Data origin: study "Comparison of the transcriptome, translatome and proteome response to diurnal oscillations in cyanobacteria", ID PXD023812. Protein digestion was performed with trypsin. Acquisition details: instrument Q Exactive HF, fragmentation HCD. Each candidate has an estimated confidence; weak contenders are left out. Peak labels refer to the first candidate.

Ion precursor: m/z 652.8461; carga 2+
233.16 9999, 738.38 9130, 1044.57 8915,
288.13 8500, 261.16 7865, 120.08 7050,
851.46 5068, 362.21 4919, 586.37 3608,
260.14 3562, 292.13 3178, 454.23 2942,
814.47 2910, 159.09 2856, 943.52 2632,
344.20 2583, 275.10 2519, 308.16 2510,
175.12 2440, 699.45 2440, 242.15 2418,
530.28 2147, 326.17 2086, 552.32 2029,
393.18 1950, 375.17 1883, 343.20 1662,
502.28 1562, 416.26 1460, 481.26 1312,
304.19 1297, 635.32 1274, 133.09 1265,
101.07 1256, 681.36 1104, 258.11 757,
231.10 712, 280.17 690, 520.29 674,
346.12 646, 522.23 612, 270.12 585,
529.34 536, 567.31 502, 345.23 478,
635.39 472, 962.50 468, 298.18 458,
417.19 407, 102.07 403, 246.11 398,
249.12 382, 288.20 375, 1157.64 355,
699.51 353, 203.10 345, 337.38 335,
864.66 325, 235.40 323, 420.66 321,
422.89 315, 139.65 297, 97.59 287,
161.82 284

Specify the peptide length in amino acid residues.
Residue count: 11.

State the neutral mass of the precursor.
The neutral mass is 1303.678 Da, from (m/z − 1.00728) × 2.

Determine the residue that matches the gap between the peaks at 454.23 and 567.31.
The residue mass of leucine or isoleucine (L/I) is 113.08, which matches the gap of 113.08.

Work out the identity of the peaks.
Imm-Q	101.07
y1	175.12
y2	288.20
a3	298.18
b3-18	308.16
b3	326.17
TLQ internal	343.20
b4	454.23
y8-18^2	481.26
y4	552.32
b5	567.31
y5	681.36
y6	738.38
y7	851.46
y8-17	962.50

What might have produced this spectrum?
(-17.03)-QTLQLGETYIR
Match probability: 99%
Apparently also in the isolation window: FLTEDLGIAGLR, 2+, precursor 652.86. Ions: b2 261.16, y3 345.23, b3 362.21, y4 416.26, y5 529.34, y6 586.37, y7 699.45, y8 814.47, y9 943.52, y10 1044.57